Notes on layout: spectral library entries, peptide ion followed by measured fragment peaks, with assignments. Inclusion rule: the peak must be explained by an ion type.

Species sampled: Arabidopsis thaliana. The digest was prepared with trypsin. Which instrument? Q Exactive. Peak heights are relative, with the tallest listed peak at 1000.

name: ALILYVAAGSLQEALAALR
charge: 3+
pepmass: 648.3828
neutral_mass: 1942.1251
mz: [136.076,157.133,171.112,175.119,185.129,199.181,227.175,235.144,242.151,249.159,256.166,258.107,263.138,271.176,277.154,288.202,298.213,334.175,359.238,376.222,411.298,430.276,447.260,543.361,574.362,614.398,743.440,854.472,871.498,984.581,1128.639,1199.678,1270.714]
int: [375,464,55,460,585,91,127,173,91,107,87,57,96,138,150,66,497,71,218,54,56,657,86,598,53,831,1000,230,667,113,326,169,275]
label: ["Y immonium","a2","int(VA)","y1","b2","int(LI-CO)","int(LI)","int(YV-CO)","int(LQ)","int(LY-CO)","int(ALA)","int(QE)","int(YV)","y2-NH3","int(LY)","y2","b3","int(YVA)","y3","int(LYV)","b4","y4","int(LYVA)","y5","b5","y6","y7","y8-NH3","y8","y9","y11","y12","y13"]
Confidence: confident